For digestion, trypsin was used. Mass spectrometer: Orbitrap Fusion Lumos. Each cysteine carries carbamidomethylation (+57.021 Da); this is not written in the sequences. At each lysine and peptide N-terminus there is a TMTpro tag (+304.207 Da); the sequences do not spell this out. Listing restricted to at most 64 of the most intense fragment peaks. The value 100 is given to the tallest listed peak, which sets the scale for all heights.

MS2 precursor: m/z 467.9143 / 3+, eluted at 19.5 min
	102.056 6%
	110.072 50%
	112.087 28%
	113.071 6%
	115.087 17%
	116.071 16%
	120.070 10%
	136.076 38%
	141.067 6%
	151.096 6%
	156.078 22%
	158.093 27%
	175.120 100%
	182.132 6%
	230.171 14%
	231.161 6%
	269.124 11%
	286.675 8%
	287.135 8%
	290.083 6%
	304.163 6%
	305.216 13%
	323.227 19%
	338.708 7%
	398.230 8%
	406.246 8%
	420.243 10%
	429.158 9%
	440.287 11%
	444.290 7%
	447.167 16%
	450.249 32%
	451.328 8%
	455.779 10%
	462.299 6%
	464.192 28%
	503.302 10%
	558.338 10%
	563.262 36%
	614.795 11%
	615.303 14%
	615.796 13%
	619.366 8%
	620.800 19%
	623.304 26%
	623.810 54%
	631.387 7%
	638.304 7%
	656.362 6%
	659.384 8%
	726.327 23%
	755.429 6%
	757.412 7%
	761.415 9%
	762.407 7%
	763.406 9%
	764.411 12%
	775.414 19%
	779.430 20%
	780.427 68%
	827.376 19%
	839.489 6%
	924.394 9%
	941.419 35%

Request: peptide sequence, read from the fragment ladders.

Precursor neutral mass is 1400.721 Da (m/z 467.9143, charge state 3+).

y ions read from the C-terminal end; the starting point is water plus a proton (19.018):
y1 175.120: +156.102 = R
y2 304.163: +129.043 = E
y3 464.192: +160.029 = C(+57.02)
y4 563.262: +99.070 = V
y5 726.327: +163.065 = Y
y6 827.376: +101.049 = T
y7 941.419: +114.043 = N
Delta mass, final y ion to intact peptide (MH+): 460.31 = R with the terminal +304.21

The peptide RNTYVCER is the match, with a theoretical mass of 1400.716 Da.

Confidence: 0.99
Annotation:
m/z 102.056: immonium E
m/z 112.087: immonium R-NH3
m/z 136.076: immonium Y
m/z 158.093: y1-NH3
m/z 175.120: y1
m/z 231.161: b1²⁺
m/z 287.135: y2-NH3
m/z 304.163: y2
m/z 305.216: tag ion
m/z 338.708: b3²⁺
m/z 420.243: b4²⁺
m/z 447.167: y3-NH3
m/z 464.192: y3
m/z 558.338: b2-NH3
m/z 563.262: y4
m/z 659.384: b3-NH3
m/z 726.327: y5
m/z 827.376: y6
m/z 924.394: y7-NH3
m/z 941.419: y7